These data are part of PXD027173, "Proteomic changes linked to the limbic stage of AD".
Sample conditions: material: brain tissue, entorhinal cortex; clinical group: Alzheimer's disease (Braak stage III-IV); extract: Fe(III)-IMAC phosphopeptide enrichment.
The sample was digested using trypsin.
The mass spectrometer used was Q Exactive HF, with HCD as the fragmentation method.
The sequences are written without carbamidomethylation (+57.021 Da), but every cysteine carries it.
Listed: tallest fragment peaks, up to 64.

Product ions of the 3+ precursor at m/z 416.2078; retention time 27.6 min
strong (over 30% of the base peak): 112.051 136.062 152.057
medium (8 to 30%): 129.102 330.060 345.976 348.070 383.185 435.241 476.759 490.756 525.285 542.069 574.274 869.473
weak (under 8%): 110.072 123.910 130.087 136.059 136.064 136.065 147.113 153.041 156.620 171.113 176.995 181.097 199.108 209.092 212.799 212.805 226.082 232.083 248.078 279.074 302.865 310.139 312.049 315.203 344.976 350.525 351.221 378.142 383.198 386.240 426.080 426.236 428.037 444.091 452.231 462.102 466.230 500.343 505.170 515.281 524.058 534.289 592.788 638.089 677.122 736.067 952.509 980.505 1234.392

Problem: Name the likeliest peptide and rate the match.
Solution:
  VPT(ph)PEKEAPAK 0.99

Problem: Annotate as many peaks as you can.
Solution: y10 2+ at 574.274, y10-H3PO4 2+ at 525.285, y10 3+ at 383.185, y8 at 869.473, y9-H3PO4 2+ at 476.759, y8 2+ at 435.241, y1-H2O at 129.102, y3 at 315.203, y4 at 386.240, y1 at 147.113, y1-NH3 at 130.087, y5 at 515.281, y8-H2O 2+ at 426.236, y9-H3PO4 at 952.509, b3 at 378.142